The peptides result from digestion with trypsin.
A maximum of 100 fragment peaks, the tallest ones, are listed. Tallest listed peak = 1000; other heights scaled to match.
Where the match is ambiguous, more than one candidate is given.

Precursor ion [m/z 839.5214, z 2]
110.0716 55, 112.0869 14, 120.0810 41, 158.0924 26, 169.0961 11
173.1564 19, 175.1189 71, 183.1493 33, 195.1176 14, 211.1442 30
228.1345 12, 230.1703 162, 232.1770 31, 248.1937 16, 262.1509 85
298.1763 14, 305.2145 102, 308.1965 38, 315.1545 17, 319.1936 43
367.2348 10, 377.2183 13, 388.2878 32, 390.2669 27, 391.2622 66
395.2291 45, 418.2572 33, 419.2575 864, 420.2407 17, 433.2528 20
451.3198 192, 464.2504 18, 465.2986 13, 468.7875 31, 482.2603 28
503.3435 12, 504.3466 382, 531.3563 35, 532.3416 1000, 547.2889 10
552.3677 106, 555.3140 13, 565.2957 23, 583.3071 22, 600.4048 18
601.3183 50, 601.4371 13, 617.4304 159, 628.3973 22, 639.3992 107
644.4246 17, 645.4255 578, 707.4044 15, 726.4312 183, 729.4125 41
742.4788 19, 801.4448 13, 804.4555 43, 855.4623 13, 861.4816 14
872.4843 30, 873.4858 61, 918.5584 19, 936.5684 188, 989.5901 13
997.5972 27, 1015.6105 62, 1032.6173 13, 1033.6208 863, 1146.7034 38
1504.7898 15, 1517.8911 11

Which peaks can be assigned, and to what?
int IP-CO = 183.1493, int IP = 211.1442, int PLS = 298.1763, cleaved tag = 305.2145, int IPP = 308.1965, a1 = 391.2622, int PPLS = 395.2291, b1 = 419.2575, y1 = 451.3198, y6^2+ = 468.7875, int PPLSS = 482.2603, a2 = 504.3466, b2 = 532.3416, y2 = 552.3677, int PPLSST = 583.3071, a3 = 617.4304, b3-NH3 = 628.3973, y3 = 639.3992, b3 = 645.4255, y4 = 726.4312, b4 = 742.4788, y6-H2O = 918.5584, y6 = 936.5684, y7-H2O = 1015.6105, y7 = 1033.6208, y8 = 1146.7034

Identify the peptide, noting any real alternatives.
[+304.2071]-NIIPPLSSTK[+304.2071]
ID confidence: very high, 99%

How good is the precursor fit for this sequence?
The theoretical value, m/z 839.5234, yields a relative error of -2.4 ppm.